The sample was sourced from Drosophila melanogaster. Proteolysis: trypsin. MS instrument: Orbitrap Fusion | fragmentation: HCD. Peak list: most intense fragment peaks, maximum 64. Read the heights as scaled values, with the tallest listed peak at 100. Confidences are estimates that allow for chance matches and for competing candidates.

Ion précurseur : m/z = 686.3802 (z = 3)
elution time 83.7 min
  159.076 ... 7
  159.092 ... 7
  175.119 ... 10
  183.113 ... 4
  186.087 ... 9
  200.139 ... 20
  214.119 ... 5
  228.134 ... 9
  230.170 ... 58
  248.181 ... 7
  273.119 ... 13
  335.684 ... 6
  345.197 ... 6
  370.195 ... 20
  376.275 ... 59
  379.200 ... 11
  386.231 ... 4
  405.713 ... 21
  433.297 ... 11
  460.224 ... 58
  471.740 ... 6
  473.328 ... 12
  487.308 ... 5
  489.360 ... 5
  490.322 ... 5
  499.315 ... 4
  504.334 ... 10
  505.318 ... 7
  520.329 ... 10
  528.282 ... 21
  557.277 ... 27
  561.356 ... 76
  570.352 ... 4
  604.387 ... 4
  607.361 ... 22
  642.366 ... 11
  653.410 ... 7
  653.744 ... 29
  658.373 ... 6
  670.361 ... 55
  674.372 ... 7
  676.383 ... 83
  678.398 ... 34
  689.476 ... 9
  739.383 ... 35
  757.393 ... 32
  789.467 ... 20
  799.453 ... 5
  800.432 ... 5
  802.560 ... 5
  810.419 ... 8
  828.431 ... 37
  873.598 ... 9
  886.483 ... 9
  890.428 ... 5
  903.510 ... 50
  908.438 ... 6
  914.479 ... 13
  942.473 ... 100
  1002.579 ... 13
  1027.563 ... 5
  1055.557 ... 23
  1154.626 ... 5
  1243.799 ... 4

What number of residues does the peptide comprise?
It has 15 residues.

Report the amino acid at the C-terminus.
It is lysine (K).

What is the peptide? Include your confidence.
(+229.16)-DDPLSANLVNIDGQK(+229.16) (99%)

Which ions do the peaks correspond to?
y1	376.28
y2	504.33
y3	561.36
y4	676.38
y5	789.47
y6	903.51
y7	1002.58
y13^2	799.45
b1	345.20
b2	460.22
b3	557.28
b4	670.36
b5	757.39
b6	828.43
b7	942.47
b8	1055.56
b9	1154.63
y2-NH3	487.31
y4-H2O	658.37
y5-H2O^2	386.23
y6-NH3	886.48
y10-NH3^2	642.37
b5-H2O	739.38
b6-H2O	810.42
a6	800.43
a7	914.48
a8	1027.56
int(SA)	159.08
int(AN)	186.09
int(NL-CO)	200.14
int(VN)	214.12
int(NL)	228.13
int(SAN)	273.12
tag ion	230.17

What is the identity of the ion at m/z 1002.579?
m/z 1002.579, ion y7, the last 7 residues (VNIDGQK), charge 1+.

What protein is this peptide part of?
Probable cytochrome P450 6a20 (Cyp6a20, Q9V773), residues 112 to 126.